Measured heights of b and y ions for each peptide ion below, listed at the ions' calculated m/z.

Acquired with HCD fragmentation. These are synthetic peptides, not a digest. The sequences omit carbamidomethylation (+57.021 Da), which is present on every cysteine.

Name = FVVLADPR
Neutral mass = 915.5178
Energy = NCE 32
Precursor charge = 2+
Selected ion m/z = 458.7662
mass/charge    Abundance      label
175.119        5              y1
247.144        23             b2
272.172        100            y2
286.164        1              y5++
335.698        1              y6++
346.213        5              b3
387.199        1              y3
458.236        4              y4
459.297        1              b4
530.334        1              b5
571.320        8              y5
670.388        18             y6
769.457        1              y7

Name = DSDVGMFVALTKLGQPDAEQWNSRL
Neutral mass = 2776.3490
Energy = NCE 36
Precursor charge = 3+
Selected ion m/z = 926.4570
mass/charge    Abundance      label
203.066        21             b2
288.203        4              y2
318.093        100            b3
375.235        10             y3
417.162        10             b4
474.183        25             b5
489.278        18             y4
605.224        16             b6
608.291        13             y10++
675.357        29             y5
752.292        9              b7
803.416        28             y6
821.421        14             y14++
871.945        7              y15++
928.487        5              y16++
932.458        14             y7
964.005        9              y17++
1003.496       36             y8
1013.539       4              y18++
1087.074       7              y19++
1118.522       12             y9
1181.105       6              y21++
1215.575       76             y10
1343.634       5              y11
1400.655       27             y12
1513.739       10             y13

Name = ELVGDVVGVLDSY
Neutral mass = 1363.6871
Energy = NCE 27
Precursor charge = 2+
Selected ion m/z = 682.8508
mass/charge    Abundance      label
182.081        74             y1
243.134        21             b2
269.113        100            y2
342.202        11             b3
384.140        24             y3
399.224        5              b4
497.224        39             y4
514.251        14             b5
613.319        35             b6
653.314        17             y6
712.388        26             b7
752.383        14             y7
769.409        39             b8
851.451        5              y8
868.477        48             b9
981.562        12             b10
1023.499       3              y10
1096.589       12             b11
1122.568       2              y11
1183.620       6              b12

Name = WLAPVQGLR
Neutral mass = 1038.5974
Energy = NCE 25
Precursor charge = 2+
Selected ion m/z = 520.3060
mass/charge    Abundance      label
175.119        2              y1
286.679        1              y5++
300.171        55             b2
335.206        13             y6++
345.224        2              y3
370.724        26             y7++
371.208        31             b3
427.266        1              y8++
473.283        3              y4
567.329        1              b5
572.352        2              y5
669.404        91             y6
695.388        1              b6
740.441        100            y7
853.525        13             y8

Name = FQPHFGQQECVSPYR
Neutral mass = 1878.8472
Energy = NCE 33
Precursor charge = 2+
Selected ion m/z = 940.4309
mass/charge    Abundance      label
175.119        8              y1
276.134        22             b2
435.235        13             y3
510.246        7              b4
522.267        15             y4
550.251        1              b9++
621.336        4              y5
657.314        5              b5
714.336        1              b6
754.341        27             y12++
781.366        10             y6
802.867        100            y13++
910.409        8              y7
1038.467       9              y8
1166.526       6              y9
1223.547       53             y10
1358.595       1              b11
1370.616       54             y11
1507.675       9              y12
1604.727       21             y13

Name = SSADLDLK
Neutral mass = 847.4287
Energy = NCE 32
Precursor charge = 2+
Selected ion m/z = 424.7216
mass/charge    Abundance      label
147.113        34             y1
175.071        57             b2
246.108        1              b3
260.197        100            y2
302.171        1              y5++
337.690        1              y6++
361.135        5              b4
375.224        26             y3
381.206        1              y7++
474.219        1              b5
488.308        36             y4
589.246        1              b6
603.335        49             y5
674.372        74             y6
761.404        20             y7

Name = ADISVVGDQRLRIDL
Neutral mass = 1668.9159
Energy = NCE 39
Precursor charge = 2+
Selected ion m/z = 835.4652
mass/charge    Abundance      label
132.102        4              y1
187.071        30             b2
247.129        8              y2
300.155        34             b3
387.187        53             b4
457.283        100            y7++
486.256        13             b5
516.314        16             y4
543.307        7              y9++
592.841        7              y10++
642.375        7              y11++
655.862        23             b12++
685.891        82             y12++
712.404        5              b13++
742.433        70             y13++
769.918        40             b14++
913.558        7              y7
1041.532       4              b10
1085.606       7              y9
1184.675       4              y10

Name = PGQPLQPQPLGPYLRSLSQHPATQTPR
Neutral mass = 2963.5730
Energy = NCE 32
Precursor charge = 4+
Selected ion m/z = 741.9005
mass/charge    Abundance      label
155.081        19             b2
175.119        14             y1
272.172        6              y2
283.140        98             b3
380.193        10             b4
385.711        26             y7++
454.241        6              y8++
493.277        20             b5
501.278        4              y4
561.786        3              y10++
602.326        13             y5
621.336        37             b6
637.006        4              y17+++
673.363        12             y6
707.052        44             y19+++
732.396        4              b20+++
770.416        63             y7
782.089        43             y21+++
846.447        8              b8
894.821        16             y24+++
907.474        7              y8
926.495        21             y16++
955.006        26             y17++
956.514        6              y26+++
1011.548       7              y18++
1060.074       100            y19++
1172.630       64             y21++

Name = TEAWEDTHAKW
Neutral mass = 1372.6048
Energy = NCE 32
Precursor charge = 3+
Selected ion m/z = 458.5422
mass/charge    Abundance      label
205.097        36             y1
231.098        100            b2
271.148        9              y4++
302.135        12             b3
321.672        17             y5++
333.192        24             y2
379.185        6              y6++
404.229        21             y3
443.706        15             y7++
488.214        1              b4
536.746        31             y8++
541.288        17             y4
572.265        18             y9++
636.786        2              y10++
642.336        20             y5
757.363        30             y6
886.405        66             y7
1072.485       7              y8
1143.522       1              y9